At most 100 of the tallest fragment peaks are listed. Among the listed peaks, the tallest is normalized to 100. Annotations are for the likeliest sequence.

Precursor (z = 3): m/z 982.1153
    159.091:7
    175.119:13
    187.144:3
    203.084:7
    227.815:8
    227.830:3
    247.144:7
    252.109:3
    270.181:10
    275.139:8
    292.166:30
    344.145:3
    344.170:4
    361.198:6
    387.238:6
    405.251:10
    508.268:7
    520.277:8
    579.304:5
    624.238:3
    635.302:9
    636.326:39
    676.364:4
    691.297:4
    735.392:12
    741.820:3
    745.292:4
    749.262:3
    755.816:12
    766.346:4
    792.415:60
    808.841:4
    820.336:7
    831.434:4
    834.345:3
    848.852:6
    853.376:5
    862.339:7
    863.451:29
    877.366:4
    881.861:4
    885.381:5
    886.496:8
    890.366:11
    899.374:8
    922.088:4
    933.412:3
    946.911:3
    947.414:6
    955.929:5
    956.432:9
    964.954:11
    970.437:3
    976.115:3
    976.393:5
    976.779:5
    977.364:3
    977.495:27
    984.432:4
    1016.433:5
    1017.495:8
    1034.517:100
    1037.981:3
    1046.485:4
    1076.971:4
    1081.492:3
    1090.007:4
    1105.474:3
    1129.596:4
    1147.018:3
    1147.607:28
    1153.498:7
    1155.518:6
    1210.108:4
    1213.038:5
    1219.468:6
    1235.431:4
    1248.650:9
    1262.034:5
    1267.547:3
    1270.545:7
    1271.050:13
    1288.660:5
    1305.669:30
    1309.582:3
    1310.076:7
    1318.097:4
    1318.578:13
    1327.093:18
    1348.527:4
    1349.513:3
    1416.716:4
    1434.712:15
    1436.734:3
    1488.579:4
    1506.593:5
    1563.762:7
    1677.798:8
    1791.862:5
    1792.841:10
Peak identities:
mz,ion
175.119,y1 +R
361.198,y2 +W
508.268,y3 +F
579.304,y4 +A
636.326,y5 +G
735.392,y6 +V
792.415,y7 +G
863.451,y8 +A
977.495,y9 +N
1034.517,y10 +G
1147.607,y11 +L
1248.650,y12 +T
1305.669,y13 +G
1434.712,y14 +E
1563.762,y15 +E
1677.798,y16 +N
1791.862,y17 +N
964.954,y18^2+ +H
1046.485,y19^2+ +Y
1090.007,y20^2+ +S
1155.518,y21^2+ +M
1213.038,y22^2+ +D
1270.545,y23^2+ +D
1327.093,y24^2+ +L
292.166,b2 +YK
405.251,b3 +L
520.277,b4 +D
635.302,b5 +D
766.346,b6 +M
853.376,b7 +S
1016.433,b8 +Y
1153.498,b9 +H
1267.547,b10 +N
691.297,b11^2+ +N
755.816,b12^2+ +E
820.336,b13^2+ +E
848.852,b14^2+ +G
899.374,b15^2+ +T
984.432,b17^2+ +LG
1076.971,b19^2+ +NA
1105.474,b20^2+ +G
344.170,y2-NH3
1017.495,y10-NH3
1288.660,y13-NH3
1416.716,y14-H2O
956.432,y18-NH3^2+
1037.981,y19-NH3^2+
1081.492,y20-NH3^2+
1147.018,y21-NH3^2+
1262.034,y23-NH3^2+
1318.097,y24-H2O^2+
1318.578,y24-NH3^2+
275.139,b2-NH3
387.238,b3-H2O
890.366,b15-H2O^2+
946.911,b16-H2O^2+
947.414,b16-NH3^2+
976.115,precursor-H2O^3+
252.109,internal HN
344.145,internal LDD
159.091,Imm-W
1271.050,y23^2+ isotope
Peptide: YKLDDMSYHNNEEGTLGNAGVGAFWR
Confidence: firm, 99%
PTMs: none; Cleavages seen: 24 of 25; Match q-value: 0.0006; Stretches of unproven order: Y1-K2

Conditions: For digestion, trypsin was used. The peptides were measured on Orbitrap Exploris 240.